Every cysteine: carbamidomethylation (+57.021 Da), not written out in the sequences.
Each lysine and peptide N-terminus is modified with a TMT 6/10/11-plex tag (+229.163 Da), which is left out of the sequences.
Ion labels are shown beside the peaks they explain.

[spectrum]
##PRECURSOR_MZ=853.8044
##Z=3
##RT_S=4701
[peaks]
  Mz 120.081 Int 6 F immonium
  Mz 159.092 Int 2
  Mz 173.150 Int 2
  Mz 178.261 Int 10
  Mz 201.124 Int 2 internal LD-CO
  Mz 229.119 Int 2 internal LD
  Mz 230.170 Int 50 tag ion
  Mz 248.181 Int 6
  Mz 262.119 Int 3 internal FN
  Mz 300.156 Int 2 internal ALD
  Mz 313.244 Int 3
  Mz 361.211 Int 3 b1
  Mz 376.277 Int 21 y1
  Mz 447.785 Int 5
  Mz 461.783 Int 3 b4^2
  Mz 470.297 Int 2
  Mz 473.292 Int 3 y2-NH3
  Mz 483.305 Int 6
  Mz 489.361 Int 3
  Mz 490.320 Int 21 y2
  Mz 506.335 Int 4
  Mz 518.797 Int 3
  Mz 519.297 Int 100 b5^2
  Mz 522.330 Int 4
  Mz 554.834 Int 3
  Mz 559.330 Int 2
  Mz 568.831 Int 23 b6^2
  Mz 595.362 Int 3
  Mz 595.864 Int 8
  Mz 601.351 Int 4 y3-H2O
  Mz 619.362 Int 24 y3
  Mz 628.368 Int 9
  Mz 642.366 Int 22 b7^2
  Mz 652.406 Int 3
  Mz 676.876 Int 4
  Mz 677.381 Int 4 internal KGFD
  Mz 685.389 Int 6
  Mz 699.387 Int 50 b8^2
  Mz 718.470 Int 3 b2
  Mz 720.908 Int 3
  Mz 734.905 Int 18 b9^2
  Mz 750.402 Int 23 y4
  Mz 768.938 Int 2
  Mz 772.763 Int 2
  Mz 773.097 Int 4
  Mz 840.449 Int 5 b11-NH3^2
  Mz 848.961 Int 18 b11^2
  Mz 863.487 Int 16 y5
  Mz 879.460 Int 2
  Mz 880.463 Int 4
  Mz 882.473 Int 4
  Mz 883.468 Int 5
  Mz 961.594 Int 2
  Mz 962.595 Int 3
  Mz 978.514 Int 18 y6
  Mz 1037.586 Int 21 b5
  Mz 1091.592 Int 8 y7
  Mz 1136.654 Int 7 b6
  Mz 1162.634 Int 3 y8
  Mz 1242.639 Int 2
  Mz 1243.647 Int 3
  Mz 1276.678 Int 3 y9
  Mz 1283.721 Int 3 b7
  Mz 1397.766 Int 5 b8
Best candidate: MKGFDVFNALDLMENK 99%
Monoisotopic mass: 2558.3845 Da; Error: +2.7 ppm; Cleavages seen: 14 of 15; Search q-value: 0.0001; Precursor neutral mass: 2558.391 Da

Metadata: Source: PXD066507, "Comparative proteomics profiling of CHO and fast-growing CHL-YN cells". The sample was obtained from Cricetulus griseus. The study compares the proteomes of antibody-producing Chinese hamster lung (CHL-YN) cells, antibody-producing CHO-K1 cells and Chinese hamster lung tissue. The aim is to find which features of the fast-growing CHL-YN host come from the tissue and which are unique to the cell line. Biological triplicates of each group were TMT10plex-labelled, pooled and fractionated into 24 fractions, so each run holds all groups. Conditions of this sample: tmt channels: CHO-K1-IgG cells, CHL-YN-IgG cells, lung tissue (triplicates); fraction: 24. Cleaved with trypsin. Acquisition details: instrument Orbitrap Fusion Lumos, fragmentation HCD.